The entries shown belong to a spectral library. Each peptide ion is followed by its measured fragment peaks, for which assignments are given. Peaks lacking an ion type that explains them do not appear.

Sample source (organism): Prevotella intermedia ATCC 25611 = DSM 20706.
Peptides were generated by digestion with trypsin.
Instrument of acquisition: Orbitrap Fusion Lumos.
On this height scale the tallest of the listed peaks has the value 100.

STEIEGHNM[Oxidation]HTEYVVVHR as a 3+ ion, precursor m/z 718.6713
110.071 33 Imm-H
161.092 25 a2
171.076 71 b2-H2O
175.118 60 y1
189.087 45 b2
300.118 100 b3-H2O
318.129 48 b3
411.246 46 y3
510.313 32 y4
609.382 48 y5
618.255 24 b11-H2O++
765.878 41 y13-CH4SO++
772.447 63 y6
797.882 53 y13++
830.398 38 y14-CH4SO++
853.397 56 y14-H2O++
862.404 85 y14++
901.487 75 y7
918.938 25 y15++
951.460 21 y16-CH4SO++
974.464 26 y16-H2O++
983.465 36 y16++
983.968 64 y16++ isotope
1002.537 62 y8
1139.587 35 y9
Posterior probability: 98%

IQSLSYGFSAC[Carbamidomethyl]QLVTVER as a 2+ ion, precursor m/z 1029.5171
136.076 19 Imm-Y
175.119 12 y1
201.123 11 internal SL
216.097 12 internal QS
242.150 48 b2
311.171 40 b3-H2O
329.182 27 b3
504.278 38 y4
603.351 16 y5
1004.515 26 y8
1075.556 23 y9
1076.557 28 y9 isotope
1162.588 71 y10
1309.654 15 y11
1310.651 21 y11 isotope
1366.676 100 y12
1529.745 50 y13
1616.777 80 y14
1816.894 16 y16
Posterior probability: 99%

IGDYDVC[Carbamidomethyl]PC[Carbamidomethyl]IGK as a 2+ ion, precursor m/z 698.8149
129.102 6 y1-H2O
133.043 3 Imm-C(cam)
136.075 16 Imm-Y
143.118 5 a2
147.113 5 y1
171.112 15 b2
186.124 3 y2-H2O
204.134 25 y2
230.096 3 internal C[Carbamidomethyl]P-CO
251.102 15 internal DY-CO
258.091 13 internal C[Carbamidomethyl]P
260.106 3 internal VC[Carbamidomethyl]
279.097 15 internal DY
286.140 47 b3
317.218 12 y3
336.119 4 internal GDY
371.175 12 internal PC[Carbamidomethyl]I
375.133 4 internal DVC[Carbamidomethyl]
378.166 4 internal YDV
394.124 10 internal DYD
418.121 9 internal C[Carbamidomethyl]PC[Carbamidomethyl]
421.208 13 a4
428.196 4 internal PC[Carbamidomethyl]IG
449.203 2 b4
451.146 15 internal GDYD
477.249 8 y4
493.192 2 internal DYDV
531.205 8 internal C[Carbamidomethyl]PC[Carbamidomethyl]I
546.219 6 b5-H2O
564.230 12 b5
574.302 100 y5
635.303 2 a6
663.299 4 b6
717.307 10 y6-NH3
734.332 60 y6
823.331 2 b7
833.400 35 y7
948.427 48 y8
1080.411 3 b9
1111.489 20 y9
1226.516 13 y10
1283.537 40 y11
Posterior probability: 99%